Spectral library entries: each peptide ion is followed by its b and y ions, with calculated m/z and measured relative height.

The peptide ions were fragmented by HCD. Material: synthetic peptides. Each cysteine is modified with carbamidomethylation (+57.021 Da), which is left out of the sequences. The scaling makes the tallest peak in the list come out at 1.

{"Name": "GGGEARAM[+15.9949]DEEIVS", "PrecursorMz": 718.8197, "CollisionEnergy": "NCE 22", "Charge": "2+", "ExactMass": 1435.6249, "peak_mz": [106.050, 205.118, 301.114, 318.202, 372.151, 431.180, 447.245, 495.701, 560.222, 599.290, 616.764, 666.298, 691.314, 746.325, 838.350, 861.352, 909.387, 990.395, 1065.488, 1119.437, 1136.525, 1232.521, 1331.590], "rel": [0.01, 0.22, 0.01, 0.03, 0.01, 0.01, 0.01, 0.02, 0.47, 0.01, 1.00, 0.54, 0.01, 0.03, 0.01, 0.01, 0.01, 0.02, 0.01, 0.17, 0.01, 0.21, 0.01], "ann": ["y1", "y2", "b4", "y3", "b5", "b9++", "y4", "b10++", "b11++", "b7", "b12++", "b13++", "y6", "b8", "y7", "b9", "y8", "b10", "y9", "b11", "y10", "b12", "b13"]}

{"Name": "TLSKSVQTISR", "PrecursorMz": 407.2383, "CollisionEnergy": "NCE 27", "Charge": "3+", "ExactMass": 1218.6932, "peak_mz": [175.119, 215.139, 262.151, 375.235, 459.772, 476.283, 503.288, 517.298, 559.830, 604.341, 703.410, 790.442], "rel": [0.59, 0.35, 0.33, 0.15, 0.19, 0.48, 1.00, 0.05, 0.11, 0.33, 0.15, 0.75], "ann": ["y1", "b2", "y2", "y3", "y8++", "y4", "y9++", "b5", "y10++", "y5", "y6", "y7"]}

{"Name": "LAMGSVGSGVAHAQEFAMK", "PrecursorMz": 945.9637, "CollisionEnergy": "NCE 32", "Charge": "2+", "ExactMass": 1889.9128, "peak_mz": [147.113, 185.128, 278.153, 316.169, 349.190, 373.190, 460.222, 496.259, 516.750, 559.291, 566.284, 594.795, 616.312, 625.301, 633.817, 638.311, 666.822, 698.338, 703.344, 716.356, 753.360, 759.872, 760.366, 771.872, 788.383, 807.391, 824.397, 853.903, 859.434, 889.422, 930.471, 961.456, 1032.493, 1067.530, 1131.562, 1138.567, 1188.583, 1266.626, 1275.615, 1332.636, 1395.669, 1431.705, 1518.737, 1542.737, 1575.758, 1613.774, 1706.799, 1744.815], "rel": [0.18, 0.25, 0.26, 0.03, 0.21, 0.07, 0.07, 0.26, 0.02, 0.03, 0.01, 0.05, 0.02, 0.12, 0.01, 0.08, 0.22, 0.03, 0.02, 0.20, 0.17, 0.12, 0.03, 0.03, 0.30, 0.04, 0.37, 0.46, 0.02, 0.17, 0.02, 0.40, 0.48, 0.08, 0.10, 0.06, 0.29, 0.06, 0.25, 1.00, 0.09, 0.22, 0.10, 0.09, 0.20, 0.09, 0.05, 0.03], "ann": ["y1", "b2", "y2", "b3", "y3", "b4", "b5", "y4", "y9++", "b6", "y10++", "y11++", "b7", "y5", "b14++", "y12++", "y13++", "b15++", "b8", "y14++", "y6", "y15++", "b9", "b16++", "y16++", "b17++", "y7", "y17++", "b10", "y18++", "b11", "y8", "y9", "b12", "y10", "b13", "y11", "b14", "y12", "y13", "b15", "y14", "y15", "b16", "y16", "b17", "y17", "b18"]}

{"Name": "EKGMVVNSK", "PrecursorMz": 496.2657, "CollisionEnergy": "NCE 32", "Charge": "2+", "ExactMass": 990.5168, "peak_mz": [147.113, 234.145, 258.145, 315.166, 348.188, 431.744, 447.256, 546.325, 677.365, 734.387, 862.482], "rel": [0.45, 0.21, 0.09, 0.03, 0.35, 0.24, 0.39, 0.29, 0.11, 1.00, 0.08], "ann": ["y1", "y2", "b2", "b3", "y3", "y8++", "y4", "y5", "y6", "y7", "y8"]}

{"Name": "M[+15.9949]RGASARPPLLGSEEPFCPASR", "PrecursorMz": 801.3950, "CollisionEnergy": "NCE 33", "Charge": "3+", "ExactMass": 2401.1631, "peak_mz": [175.119, 373.690, 417.700, 430.241, 590.259, 590.271, 720.375, 737.340, 784.896, 828.906, 834.393, 906.957, 942.475, 963.435, 986.972, 1021.510, 1050.021, 1092.478, 1114.533, 1179.510, 1236.531, 1349.615, 1656.805], "rel": [0.35, 0.18, 0.14, 0.43, 0.14, 0.14, 0.18, 0.08, 0.58, 0.40, 1.00, 0.17, 0.11, 0.33, 0.17, 0.10, 0.63, 0.10, 0.10, 0.09, 0.34, 0.15, 0.16], "ann": ["y1", "b7++", "y7++", "y4", "y10++", "y5", "b14++", "y6", "b15++", "y15++", "y7", "y16++", "y17++", "y8", "b18++", "y19++", "y20++", "y9", "b21++", "y10", "y11", "y12", "y15"]}